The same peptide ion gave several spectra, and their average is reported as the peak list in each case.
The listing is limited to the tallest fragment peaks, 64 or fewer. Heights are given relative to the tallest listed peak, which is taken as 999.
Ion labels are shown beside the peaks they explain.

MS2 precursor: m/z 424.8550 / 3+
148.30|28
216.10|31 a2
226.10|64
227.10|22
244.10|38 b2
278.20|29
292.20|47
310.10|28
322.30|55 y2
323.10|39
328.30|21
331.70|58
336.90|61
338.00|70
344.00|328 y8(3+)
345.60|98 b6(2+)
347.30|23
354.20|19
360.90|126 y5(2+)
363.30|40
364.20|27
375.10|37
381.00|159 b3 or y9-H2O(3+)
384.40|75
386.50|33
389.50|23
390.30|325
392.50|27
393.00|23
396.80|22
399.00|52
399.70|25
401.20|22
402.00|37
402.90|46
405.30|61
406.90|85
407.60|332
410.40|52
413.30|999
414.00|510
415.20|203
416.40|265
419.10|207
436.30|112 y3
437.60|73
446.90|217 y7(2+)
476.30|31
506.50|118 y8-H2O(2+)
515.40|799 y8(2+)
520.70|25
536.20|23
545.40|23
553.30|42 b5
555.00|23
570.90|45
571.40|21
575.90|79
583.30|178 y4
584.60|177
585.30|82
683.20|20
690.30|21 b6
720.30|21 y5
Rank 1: NEHGDHFNFR, 0.99
Mods: none
Formula: C55H73N19O17
Explained intensity: 33%
Cleavages seen: 6 of 9
Protein's organism: Schizosaccharomyces pombe
Order taken from the database: N1-E2, G4-D5, F9-R10

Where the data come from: The sample was obtained from Schizosaccharomyces pombe. Fragmented using CID. Expect fragment mass errors of up to 0.5 m/z.